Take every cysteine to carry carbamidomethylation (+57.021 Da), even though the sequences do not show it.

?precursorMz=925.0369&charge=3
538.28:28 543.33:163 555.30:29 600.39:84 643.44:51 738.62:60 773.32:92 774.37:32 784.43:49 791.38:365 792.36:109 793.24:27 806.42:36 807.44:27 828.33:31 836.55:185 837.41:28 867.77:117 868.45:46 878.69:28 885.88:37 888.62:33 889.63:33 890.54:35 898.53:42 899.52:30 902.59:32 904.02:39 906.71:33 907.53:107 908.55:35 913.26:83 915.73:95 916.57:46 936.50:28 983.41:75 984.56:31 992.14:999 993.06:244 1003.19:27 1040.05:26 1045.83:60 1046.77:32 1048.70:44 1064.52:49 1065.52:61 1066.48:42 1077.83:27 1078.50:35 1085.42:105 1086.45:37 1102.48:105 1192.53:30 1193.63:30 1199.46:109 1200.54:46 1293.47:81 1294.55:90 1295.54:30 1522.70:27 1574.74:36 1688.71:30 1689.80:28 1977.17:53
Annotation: 992.14 y17(2+), 791.38 b7, 836.55 y14(2+), 543.33 y9(2+), 792.36 b7 isotope, 1199.46 y10, 1085.42 y9, 1102.48 b10, 773.32 b7-18, 600.39 y10(2+), 1065.52 b19-18(2+), 1200.54 y10 isotope, 1048.70 y18(2+), 885.88 y15(2+), 1086.45 y9 isotope, 1574.74 b14, 774.37 b7-18 isotope, 828.33 y7, 1688.71 b15, 1689.80 b15 isotope, 1003.19 b9
Assignment: GDTCEDIPDVCNVVNPCTTM[Oxidation]GSCR, 0.90
Mods: oxidation on M20
Molecular formula: C106H173N33O44S5
Calculated monoisotopic mass: 2772.0918 Da
Intensity explained: 56%
Backbone bonds with an ion: 7 of 23
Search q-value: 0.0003
Protein's organism: Magallana gigas
Neutral mass: 2772.089 Da

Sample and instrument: Organism(s): Magallana gigas. Conditions of this sample: material: gill mitochondria; extract: phosphoprotein-enriched mitochondrial proteins. For digestion, trypsin was used. Acquired with CID fragmentation. The fragment scans are low resolution (about ±0.5 m/z).